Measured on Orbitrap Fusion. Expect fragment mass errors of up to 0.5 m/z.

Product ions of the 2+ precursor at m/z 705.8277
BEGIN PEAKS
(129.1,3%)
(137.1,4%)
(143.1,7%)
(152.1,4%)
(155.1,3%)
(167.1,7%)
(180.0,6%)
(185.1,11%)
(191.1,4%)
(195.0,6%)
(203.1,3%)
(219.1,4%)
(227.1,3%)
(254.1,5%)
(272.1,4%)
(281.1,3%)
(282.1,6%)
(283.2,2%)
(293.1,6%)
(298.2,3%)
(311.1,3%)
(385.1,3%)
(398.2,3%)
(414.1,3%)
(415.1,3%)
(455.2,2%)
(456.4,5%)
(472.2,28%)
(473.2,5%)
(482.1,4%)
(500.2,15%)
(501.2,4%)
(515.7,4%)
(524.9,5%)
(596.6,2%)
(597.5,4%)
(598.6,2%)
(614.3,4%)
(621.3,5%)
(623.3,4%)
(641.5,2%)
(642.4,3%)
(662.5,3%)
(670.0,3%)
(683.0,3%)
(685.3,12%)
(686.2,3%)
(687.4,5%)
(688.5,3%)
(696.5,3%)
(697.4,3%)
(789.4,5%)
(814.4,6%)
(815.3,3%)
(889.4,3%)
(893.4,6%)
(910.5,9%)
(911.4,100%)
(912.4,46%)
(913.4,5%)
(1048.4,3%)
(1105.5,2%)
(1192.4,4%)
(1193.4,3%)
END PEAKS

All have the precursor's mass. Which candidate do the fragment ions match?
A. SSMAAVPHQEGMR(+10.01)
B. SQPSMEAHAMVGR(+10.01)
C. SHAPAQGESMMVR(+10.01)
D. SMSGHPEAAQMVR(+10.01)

Option D, SMSGHPEAAQMVR(+10.01).

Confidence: 99%
Annotation:
m/z 167.1: y1-H2O+
m/z 185.1: y1+
m/z 191.1: a2+
m/z 219.1: b2+
m/z 398.2: y3-NH3+
m/z 472.2: a5+
m/z 482.1: b5-H2O+
m/z 500.2: b5+
m/z 501.2: b5+ 13C
m/z 614.3: y5+
m/z 685.3: y6+
m/z 686.2: y6+ 13C
m/z 814.4: y7+
m/z 815.3: y7+ 13C
m/z 893.4: y8-H2O+
m/z 911.4: y8+
m/z 912.4: y8+ 13C
m/z 1048.4: y9+
m/z 1105.5: y10+